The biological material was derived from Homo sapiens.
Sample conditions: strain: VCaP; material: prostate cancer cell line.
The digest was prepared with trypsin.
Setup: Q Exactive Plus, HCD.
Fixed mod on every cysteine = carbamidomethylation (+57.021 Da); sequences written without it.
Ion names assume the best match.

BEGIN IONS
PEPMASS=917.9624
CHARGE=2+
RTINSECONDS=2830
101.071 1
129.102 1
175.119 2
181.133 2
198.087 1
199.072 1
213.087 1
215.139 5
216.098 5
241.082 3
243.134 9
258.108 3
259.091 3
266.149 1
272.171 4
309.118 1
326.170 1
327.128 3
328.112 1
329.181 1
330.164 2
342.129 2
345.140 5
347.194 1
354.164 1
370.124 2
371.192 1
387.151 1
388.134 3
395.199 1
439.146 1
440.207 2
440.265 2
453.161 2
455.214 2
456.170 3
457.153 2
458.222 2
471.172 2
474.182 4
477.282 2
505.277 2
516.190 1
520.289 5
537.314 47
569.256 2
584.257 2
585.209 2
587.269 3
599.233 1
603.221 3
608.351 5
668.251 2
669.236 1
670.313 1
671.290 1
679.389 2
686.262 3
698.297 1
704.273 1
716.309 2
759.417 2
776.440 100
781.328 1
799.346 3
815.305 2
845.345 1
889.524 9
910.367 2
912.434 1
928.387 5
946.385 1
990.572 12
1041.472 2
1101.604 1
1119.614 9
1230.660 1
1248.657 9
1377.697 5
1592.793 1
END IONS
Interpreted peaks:
- 175.119: y1
- 272.171: y2
- 440.265: y4
- 537.314: y5
- 608.351: y6
- 679.389: y7
- 776.440: y8
- 889.524: y9
- 990.572: y10
- 1119.614: y11
- 1248.657: y12
- 1377.697: y13
- 1592.793: y15
- 243.134: b2
- 330.164: b3
- 458.222: b4
- 587.269: b5
- 716.309: b6
- 845.345: b7
- 520.289: y5-NH3
- 759.417: y8-NH3
- 1101.604: y11-H2O
- 569.256: b5-H2O
- 698.297: b6-H2O
- 928.387: b8-H2O
- 1041.472: b9-H2O
- 215.139: a2
- 198.087: internal SQ-H2O
- 216.098: internal SQ
- 241.082: internal EE-H2O
- 258.108: internal QE
- 259.091: internal EE
- 266.149: internal APP
- 327.128: internal ESQ-H2O
- 345.140: internal ESQ
- 370.124: internal EEE-H2O
- 387.151: internal QEE
- 388.134: internal EEE
- 474.182: internal ESQE
- 505.277: internal PAAPPA
- 516.190: internal QEEE
- 101.071: imm. Q
Best candidate: LESQEEETIPAAPPAPR
Confidence in the match: 99%
Modifications: none
Molecular formula: C79H127N21O29
Mass error: -0.3 ppm
Explained intensity: 83%
Protein match: TBC1 domain family member 30 (TBC1D30, Q9Y2I9)
Location: 28-44
Order taken from the database: L1-E2, P14-A15